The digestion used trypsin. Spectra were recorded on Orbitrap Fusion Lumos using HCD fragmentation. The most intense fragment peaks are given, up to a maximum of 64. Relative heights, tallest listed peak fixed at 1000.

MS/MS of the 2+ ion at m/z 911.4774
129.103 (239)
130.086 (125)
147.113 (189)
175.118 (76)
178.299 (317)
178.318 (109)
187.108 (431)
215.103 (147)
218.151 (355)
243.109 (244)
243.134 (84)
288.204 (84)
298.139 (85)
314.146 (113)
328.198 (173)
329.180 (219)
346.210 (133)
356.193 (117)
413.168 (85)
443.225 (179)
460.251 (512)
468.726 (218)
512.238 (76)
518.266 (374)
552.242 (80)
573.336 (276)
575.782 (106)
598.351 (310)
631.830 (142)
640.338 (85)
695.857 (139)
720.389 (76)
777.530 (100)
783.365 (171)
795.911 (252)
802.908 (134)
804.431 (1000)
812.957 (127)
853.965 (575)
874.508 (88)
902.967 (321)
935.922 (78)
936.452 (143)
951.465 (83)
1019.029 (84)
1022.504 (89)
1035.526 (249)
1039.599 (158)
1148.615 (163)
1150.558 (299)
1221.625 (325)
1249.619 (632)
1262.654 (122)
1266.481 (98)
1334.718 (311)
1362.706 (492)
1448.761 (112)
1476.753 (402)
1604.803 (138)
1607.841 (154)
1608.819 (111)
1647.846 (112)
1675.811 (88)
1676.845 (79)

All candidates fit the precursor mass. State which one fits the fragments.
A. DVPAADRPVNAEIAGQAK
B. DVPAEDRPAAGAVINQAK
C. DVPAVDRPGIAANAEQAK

B, which is DVPAEDRPAAGAVINQAK.

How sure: confident, 99%
Peaks accounted for:
ion	m/z
y1-H2O	129.103
y1-NH3	130.086
y1	147.113
a2	187.108
b2	215.103
y2	218.151
int NQ	243.109
int PAE	298.139
int NQA	314.146
y3-H2O	328.198
y3-NH3	329.180
y3	346.210
int INQ	356.193
int PAED	413.168
y4-NH3	443.225
y4	460.251
b5	512.238
y5	573.336
b12^2+	575.782
y12^2+	598.351
y14^2+	720.389
b7	783.365
y16-NH3^2+	795.911
b16^2+	802.908
y16^2+	804.431
y17^2+	853.965
precursor-NH3^2+	902.967
b9	951.465
b10	1022.504
y11	1039.599
b12	1150.558
a13	1221.625
b13	1249.619
a14	1334.718
b14	1362.706
a15	1448.761
b15	1476.753
b16	1604.803
y16	1607.841